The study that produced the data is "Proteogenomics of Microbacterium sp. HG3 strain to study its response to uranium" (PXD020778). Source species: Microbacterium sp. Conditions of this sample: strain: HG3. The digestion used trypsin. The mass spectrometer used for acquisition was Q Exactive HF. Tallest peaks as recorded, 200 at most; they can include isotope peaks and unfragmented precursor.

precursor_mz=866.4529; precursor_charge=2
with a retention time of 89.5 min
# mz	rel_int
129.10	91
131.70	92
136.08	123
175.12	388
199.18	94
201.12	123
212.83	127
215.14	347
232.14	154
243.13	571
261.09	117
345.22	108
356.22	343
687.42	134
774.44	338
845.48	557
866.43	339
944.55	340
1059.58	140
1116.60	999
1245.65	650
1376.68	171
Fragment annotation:
175.12 → y1 +R
232.14 → y2 +G
345.22 → y3 +L
687.42 → y7
774.44 → y8 +S
845.48 → y9 +A
944.55 → y10 +V
1059.58 → y11 +D
1116.60 → y12 +G
1245.65 → y13 +E
1376.68 → y14 +M
243.13 → b2 +EL
356.22 → b3 +L
215.14 → a2
201.12 → internal TV
261.09 → internal ME
ID: ELLMEGDVASAATVLGR
Probability correct: 99%
Other candidates: none close
Calculated mass: 1730.8873 Da | Mass error: +2.3 ppm | Intensity explained: 86% | Bonds covered: 12 of 16 | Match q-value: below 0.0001 | Neutral mass: 1730.891 Da